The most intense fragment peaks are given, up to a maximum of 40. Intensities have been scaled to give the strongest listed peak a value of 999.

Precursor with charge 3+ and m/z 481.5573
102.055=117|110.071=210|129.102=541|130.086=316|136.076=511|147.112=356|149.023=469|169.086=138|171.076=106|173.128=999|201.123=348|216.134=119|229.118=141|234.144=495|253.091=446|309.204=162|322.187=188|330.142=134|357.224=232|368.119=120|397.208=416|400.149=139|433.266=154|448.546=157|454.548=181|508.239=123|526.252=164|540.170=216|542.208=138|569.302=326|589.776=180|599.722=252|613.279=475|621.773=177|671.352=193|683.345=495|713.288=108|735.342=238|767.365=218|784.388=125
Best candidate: SIRPDNM[Oxidation]SEYSK
P(correct): 0.99
Elemental formula: C59H95N17O23S
Calculated monoisotopic mass: 1441.6507 Da
Precursor mass error: -0.5 ppm
Bond coverage: 9 of 11
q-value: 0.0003
Measured neutral mass: 1441.650 Da
Residues whose order the peaks leave open: S1-I2, P4-D5
Fragment assignments:
* 102.055 = Imm-E
* 129.102 = y1-18
* 130.086 = y1-17
* 136.076 = Imm-Y
* 147.112 = y1
* 173.128 = a2
* 201.123 = b2
* 216.134 = y2-18
* 234.144 = y2
* 357.224 = b3
* 397.208 = y3
* 508.239 = y4-18
* 526.252 = y4
* 569.302 = b5
* 589.776 = y10-64(2+)
* 613.279 = y5
* 621.773 = y10(2+)
* 683.345 = b6

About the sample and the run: Species of origin: Homo sapiens. Sample details: strain: HEK293T; material: cells (anti-FLAG immunoprecipitate); treatment: empty vector control; time: 48 h after transfection; extract: glycine eluate, trypsin digest. Cleavage enzyme: trypsin. The spectra come from Q Exactive, and fragmentation was by HCD.